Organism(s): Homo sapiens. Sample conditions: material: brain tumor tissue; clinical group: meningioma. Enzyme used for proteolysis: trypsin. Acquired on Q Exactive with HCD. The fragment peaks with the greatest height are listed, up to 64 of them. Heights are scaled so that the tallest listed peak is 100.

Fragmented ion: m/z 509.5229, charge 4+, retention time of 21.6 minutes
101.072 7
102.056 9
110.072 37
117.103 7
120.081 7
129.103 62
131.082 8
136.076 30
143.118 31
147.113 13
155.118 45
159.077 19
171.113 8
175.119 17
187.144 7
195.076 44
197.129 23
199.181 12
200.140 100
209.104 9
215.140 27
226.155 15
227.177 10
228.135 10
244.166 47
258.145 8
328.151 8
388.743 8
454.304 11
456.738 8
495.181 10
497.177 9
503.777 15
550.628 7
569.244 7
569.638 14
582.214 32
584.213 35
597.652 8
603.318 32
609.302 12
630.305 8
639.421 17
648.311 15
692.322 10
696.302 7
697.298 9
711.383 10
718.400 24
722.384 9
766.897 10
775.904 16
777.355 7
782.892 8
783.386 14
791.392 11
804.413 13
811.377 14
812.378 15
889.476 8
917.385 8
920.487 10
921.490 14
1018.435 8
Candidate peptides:
1. (+57.02)-GITGVEDKESWHGKPLPK - 50%
2. GITGVE(+57.02)DKESWHGKPLPK - 5%
Positional isomers that this scan does not fully resolve.
Precursor neutral mass: 2034.062 Da
Annotated peaks (top candidate):
102.056	E immonium
110.072	H immonium
129.103	y1-H2O
147.113	y1
200.140	a2
226.155	y2-H2O
228.135	b2
244.166	y2
258.145	int. TGV
388.743	y7++
454.304	y4
550.628	y14+++
569.638	y15+++
603.318	y16+++
630.305	b11++
639.421	y6
711.383	y12++
766.897	y13-H2O++
775.904	y13++
791.392	b14++